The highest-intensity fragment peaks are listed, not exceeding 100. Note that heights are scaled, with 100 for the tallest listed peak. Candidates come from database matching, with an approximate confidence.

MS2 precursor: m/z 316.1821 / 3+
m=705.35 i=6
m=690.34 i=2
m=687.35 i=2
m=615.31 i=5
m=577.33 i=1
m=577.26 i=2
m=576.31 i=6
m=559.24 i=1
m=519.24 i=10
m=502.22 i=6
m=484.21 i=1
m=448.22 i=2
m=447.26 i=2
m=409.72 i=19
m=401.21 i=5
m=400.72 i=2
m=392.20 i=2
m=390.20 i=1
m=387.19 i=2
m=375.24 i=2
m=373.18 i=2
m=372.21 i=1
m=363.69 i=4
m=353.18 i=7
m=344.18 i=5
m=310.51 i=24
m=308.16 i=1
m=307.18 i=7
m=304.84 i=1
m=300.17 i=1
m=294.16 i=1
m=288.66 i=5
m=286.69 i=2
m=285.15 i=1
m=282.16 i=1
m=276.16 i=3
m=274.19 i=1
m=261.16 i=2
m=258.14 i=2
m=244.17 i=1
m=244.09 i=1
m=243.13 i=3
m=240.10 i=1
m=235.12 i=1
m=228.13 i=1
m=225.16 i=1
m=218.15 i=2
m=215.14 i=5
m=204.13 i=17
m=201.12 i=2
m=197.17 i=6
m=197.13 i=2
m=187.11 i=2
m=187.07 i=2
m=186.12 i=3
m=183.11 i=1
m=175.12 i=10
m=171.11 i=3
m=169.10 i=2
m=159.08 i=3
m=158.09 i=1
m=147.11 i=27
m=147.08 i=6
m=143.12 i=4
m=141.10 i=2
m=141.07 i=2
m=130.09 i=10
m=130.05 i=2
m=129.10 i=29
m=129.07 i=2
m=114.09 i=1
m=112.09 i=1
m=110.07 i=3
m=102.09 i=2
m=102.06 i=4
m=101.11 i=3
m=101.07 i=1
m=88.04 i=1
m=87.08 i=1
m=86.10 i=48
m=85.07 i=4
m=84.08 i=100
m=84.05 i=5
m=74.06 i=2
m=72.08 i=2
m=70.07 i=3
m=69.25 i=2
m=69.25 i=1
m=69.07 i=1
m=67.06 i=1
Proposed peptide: KIETRDGK (confidence 99%)
PTMs: none
Molecular formula: C39H71N13O14
Monoisotopic mass: 945.5243 Da
Mass error: +0.1 ppm
Explained intensity: 72%
Bond coverage: 5 of 7
Protein match: Keratin, type II cytoskeletal 8 (Krt8, P11679)
Location: 472-479
Protein's organism: Mus musculus
Fragment assignments: {"imm(K-NH3)": 84.08, "imm(L/I)": 86.10, "y1-H2O": 129.10, "y1": 147.11, "parent-NH3^3": 310.51, "y7^2": 409.72, "y2": 204.13, "y1-NH3": 130.09, "y6^2": 353.18, "y5": 576.31, "y6": 705.35, "int(IE-CO)": 215.14, "y5^2": 288.66, "y7-NH3^2": 401.21, "y6-H2O^2": 344.18, "imm(E-H2O)": 84.05, "imm(E)": 102.06, "b6-NH3^2": 363.69, "int(IE)": 243.13, "y2-H2O": 186.12, "a1": 101.11, "b7-NH3^2": 392.20, "b7^2": 400.72, "int(TRD)": 373.18, "y2-NH3": 187.11, "y1^2": 74.06, "y6-H2O": 687.35, "imm(D)": 88.04, "imm(R-NH3)": 112.09, "b2-NH3": 225.16, "b6^2": 372.21}

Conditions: The material is from Mus musculus. Sample details: material: primary hepatocytes; genotype: liver-specific Cluh knockout. Proteolysis was carried out with trypsin. The measurements used Q Exactive as the mass spectrometer and HCD for fragmentation.